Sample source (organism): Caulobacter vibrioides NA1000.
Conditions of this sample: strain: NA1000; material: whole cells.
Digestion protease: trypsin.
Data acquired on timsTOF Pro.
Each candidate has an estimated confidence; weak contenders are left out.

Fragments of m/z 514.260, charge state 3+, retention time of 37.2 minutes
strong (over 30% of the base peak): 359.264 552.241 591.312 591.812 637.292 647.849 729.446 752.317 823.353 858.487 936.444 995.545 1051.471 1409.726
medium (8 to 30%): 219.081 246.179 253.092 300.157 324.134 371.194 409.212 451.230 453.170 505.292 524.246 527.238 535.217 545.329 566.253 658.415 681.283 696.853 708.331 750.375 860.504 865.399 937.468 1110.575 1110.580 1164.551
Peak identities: 246.179 y2 +VK | 359.264 y3 +L | 545.329 y5 +AD | 658.415 y6 +L | 729.446 y7 +A | 858.487 y8 +E | 995.545 y9 +H | 1110.580 y10 +D | 591.312 y11^2 +A | 647.849 y12^2 +I | 1409.726 y13 +D | 696.853 y13-NH3^2 | 219.081 a2 | 300.157 int(DIA) | 371.194 int(ALAD) | 451.230 int(HEAL) | 453.170 int(ADHE) | 591.812 y11^2 iso1
Leading candidate: MDIADHEALADLVK
Chance of being right: 99%
Modified residues: none
Formula: C66H109N17O23S
Matched intensity: 49%
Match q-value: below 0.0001
Source protein: UDP-N-acetylglucosamine 4-epimerase (CCNA_02463, A0A0H3CC61)
Residues: 63-76
Precursor neutral mass: 1539.758 Da
Order not fixed by the main ion series: A10-D11, V13-K14